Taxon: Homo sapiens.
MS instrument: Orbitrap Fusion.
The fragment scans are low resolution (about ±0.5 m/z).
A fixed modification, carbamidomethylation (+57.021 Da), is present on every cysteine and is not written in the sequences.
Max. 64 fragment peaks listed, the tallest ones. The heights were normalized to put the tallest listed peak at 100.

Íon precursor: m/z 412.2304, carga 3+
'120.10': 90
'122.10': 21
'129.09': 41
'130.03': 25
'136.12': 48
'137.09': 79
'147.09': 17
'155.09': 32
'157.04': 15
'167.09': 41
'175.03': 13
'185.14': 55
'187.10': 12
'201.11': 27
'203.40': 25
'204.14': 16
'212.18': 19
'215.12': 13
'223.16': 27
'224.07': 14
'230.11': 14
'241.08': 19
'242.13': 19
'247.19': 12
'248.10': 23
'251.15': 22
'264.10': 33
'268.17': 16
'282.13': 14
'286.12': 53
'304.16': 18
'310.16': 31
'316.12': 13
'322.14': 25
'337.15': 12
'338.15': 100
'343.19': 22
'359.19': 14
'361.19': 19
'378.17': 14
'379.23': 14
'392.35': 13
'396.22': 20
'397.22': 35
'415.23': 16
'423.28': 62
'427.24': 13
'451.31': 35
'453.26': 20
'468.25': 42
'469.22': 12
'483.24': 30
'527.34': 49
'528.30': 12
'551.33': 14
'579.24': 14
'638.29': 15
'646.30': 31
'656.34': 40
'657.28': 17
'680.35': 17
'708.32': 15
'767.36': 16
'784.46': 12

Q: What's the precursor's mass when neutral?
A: 1233.669 Da. Working: subtract the proton mass 1.00728 from the m/z, then multiply by 3.

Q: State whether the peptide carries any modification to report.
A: Yes, it is modified: a heavy SILAC label on R1 and a heavy SILAC label on R10.

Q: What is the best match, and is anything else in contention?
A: R[Label:13C(6)15N(4)]GNIQEIQTR[Label:13C(6)15N(4)]
Confidence: firm

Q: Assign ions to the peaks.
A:
338.15 → b3
185.14 → y1
286.12 → y2
527.34 → y4
167.09 → y1-H2O
656.34 → y5
451.31 → b4
310.16 → a3
396.22 → y3-H2O
657.28 → y5 isotope
268.17 → y2-H2O
708.32 → b6
579.24 → b5
528.30 → y4 isotope
784.46 → y6

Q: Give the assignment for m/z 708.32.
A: The signal at m/z 708.32 is annotated b6: the first 6 residues (RGNIQE), charge 1+.

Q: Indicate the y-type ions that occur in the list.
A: y1, y2, y4, y5 and y6.

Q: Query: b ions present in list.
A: b3, b4, b5 and b6.